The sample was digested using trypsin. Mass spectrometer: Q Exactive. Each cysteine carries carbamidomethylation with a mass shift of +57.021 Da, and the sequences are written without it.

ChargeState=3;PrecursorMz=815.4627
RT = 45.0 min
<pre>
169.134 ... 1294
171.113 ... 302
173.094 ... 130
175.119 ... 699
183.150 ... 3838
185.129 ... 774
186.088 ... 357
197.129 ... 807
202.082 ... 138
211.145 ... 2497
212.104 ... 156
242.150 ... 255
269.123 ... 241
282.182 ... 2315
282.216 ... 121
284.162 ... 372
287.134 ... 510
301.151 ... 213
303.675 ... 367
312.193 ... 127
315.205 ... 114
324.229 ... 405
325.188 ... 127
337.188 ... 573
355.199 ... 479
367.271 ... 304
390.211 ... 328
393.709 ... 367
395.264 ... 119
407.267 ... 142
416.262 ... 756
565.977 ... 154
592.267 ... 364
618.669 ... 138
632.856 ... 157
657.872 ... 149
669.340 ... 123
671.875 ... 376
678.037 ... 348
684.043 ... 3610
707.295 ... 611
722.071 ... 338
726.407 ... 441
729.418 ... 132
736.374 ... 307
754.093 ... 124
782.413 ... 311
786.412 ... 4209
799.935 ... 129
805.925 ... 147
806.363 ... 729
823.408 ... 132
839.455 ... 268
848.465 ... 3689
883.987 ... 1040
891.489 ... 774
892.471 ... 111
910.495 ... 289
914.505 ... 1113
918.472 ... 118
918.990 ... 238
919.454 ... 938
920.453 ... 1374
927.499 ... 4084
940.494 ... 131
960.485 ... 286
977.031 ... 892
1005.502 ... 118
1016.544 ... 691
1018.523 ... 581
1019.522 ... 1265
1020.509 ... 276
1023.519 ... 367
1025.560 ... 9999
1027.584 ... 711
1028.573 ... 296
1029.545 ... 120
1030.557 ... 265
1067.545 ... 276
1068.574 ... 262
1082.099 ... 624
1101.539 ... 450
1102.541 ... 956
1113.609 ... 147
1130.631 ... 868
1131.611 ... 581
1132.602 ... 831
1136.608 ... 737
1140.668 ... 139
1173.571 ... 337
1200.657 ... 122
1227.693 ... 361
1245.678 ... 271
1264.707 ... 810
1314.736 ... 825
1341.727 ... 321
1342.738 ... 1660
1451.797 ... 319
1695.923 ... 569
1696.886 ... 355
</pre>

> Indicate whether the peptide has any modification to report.
None to report.

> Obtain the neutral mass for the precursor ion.
2443.366 Da, calculated as (m/z − 1.00728) × 3.

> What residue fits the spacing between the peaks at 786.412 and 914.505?
A residue mass of 128.095, that of lysine (K), matches the observed gap of 128.093.

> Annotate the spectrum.
y1 (175.119), y3 (416.262), y7 (786.412), y7²⁺ (393.709), y8 (914.505), y9 (1027.584), y10 (1140.668), y11 (1227.693), y12 (1314.736), y12²⁺ (657.872), y13 (1451.797), y13²⁺ (726.407), y14²⁺ (799.935), y15 (1695.923), y15²⁺ (848.465), y16²⁺ (883.987), y17²⁺ (927.499), y18²⁺ (977.031), y19²⁺ (1025.560), y20²⁺ (1082.099), b2 (185.129), b3 (282.182), b4 (395.264), b11 (1130.631), y5-NH3²⁺ (301.151), y15-H2O²⁺ (839.455), y17-NH3²⁺ (918.990), y19-H2O²⁺ (1016.544), a4 (367.271), internal PV-CO (169.134), internal LP-CO (183.150), internal PV (197.129), internal LP (211.145), internal QL (242.150), internal PVS (284.162), internal LPL (324.229), internal PVSA (355.199), internal PLPV (407.267), internal PFHSSL (669.340)

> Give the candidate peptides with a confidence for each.
ALPLPVSAPFHSSLLKPASDQLR 99%